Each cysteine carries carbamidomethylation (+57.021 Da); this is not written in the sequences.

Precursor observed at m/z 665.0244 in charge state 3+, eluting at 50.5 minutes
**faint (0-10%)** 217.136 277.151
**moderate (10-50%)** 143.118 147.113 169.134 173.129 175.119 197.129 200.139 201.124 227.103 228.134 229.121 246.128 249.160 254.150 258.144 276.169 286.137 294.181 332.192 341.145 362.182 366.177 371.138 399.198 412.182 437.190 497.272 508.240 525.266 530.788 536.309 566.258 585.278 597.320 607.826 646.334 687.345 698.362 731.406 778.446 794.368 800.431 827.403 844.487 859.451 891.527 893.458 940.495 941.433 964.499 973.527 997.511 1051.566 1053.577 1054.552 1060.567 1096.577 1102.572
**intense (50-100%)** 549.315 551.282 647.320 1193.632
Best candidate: FKPENALPVGIEIWHDK
P(correct): 0.99
Chemical formula: C94H141N23O25; Theoretical neutral mass: 1992.0469 Da; Precursor mass error: +2.2 ppm; Bonds covered: 11 of 16; Source protein: Protein yellow (PSYICH_LOCUS8582, A0A9P0GG44); Position in protein: 49-65; Protein's organism: Psylliodes chrysocephalus; Neutral mass: 1992.051 Da
Identified fragments: y(1) (147.113) | y(3) (399.198) | y(4) (585.278) | y(5) (698.362) | y(6) (827.403) | y(7) (940.495) | y(8) (997.511) | y(9) (1096.577) | y(10) (1193.632) | y(10)^2 (597.320) | y(15)^2 (859.451) | b(2) (276.169) | b(6) (687.345) | b(7) (800.431) | b(10) (1053.577) | PVG internal (254.150) | PEN internal (341.145) | PENA internal (412.182) | PENAL internal (525.266)

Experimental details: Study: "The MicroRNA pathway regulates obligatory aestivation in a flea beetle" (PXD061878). Material from Psylliodes chrysocephalus was analysed. Sample conditions: material: whole body, adult females (pool of 4). The peptides result from digestion with trypsin. MS2 spectra: HCD, acquired on Q Exactive.